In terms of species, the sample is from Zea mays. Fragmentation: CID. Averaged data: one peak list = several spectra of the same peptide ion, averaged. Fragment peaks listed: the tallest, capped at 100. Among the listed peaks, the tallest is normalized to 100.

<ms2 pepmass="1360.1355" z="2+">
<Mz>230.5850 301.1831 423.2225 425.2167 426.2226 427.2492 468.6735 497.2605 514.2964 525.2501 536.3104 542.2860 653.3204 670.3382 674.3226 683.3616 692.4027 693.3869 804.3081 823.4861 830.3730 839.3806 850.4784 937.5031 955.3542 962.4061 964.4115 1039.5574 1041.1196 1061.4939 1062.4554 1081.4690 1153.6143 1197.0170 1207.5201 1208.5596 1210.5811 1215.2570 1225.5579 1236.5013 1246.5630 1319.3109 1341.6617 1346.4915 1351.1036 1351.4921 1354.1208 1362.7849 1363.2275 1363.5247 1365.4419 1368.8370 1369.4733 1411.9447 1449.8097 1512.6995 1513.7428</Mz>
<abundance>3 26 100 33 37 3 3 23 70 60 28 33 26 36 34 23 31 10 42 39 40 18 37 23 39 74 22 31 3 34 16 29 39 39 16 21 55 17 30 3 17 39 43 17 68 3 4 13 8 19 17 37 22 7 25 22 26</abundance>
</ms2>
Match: GTAVNVQC[Carbamidomethyl]MVFGNMGN[Deamidated]TSGTGVLFTR
Estimated probability: 0.90
Mods: carbamidomethylation on C8 and deamidation on N16
Theoretical neutral mass: 2718.2564 Da
Matched intensity: 47%
Cleavages seen: 12 of 25
Order not shown by the fragments: G1-V6, M9-F11, G12-N13, N16-T17, G19-T20, G21-V22, F24-R26
Identified fragments: {"423.2225": "y3", "514.2964": "a6", "1351.1036": "p-H2O(2+)", "525.2501": "b6-NH3", "1210.5811": "y12", "1341.6617": "y13", "830.3730": "b8", "1153.6143": "y11", "850.4784": "y8", "670.3382": "b7", "425.2167": "b5-H2O", "542.2860": "b6", "692.4027": "y6", "536.3104": "y4", "653.3204": "b7-NH3", "937.5031": "y9", "1512.6995": "y15", "1246.5630": "b12-H2O", "1207.5201": "b11"}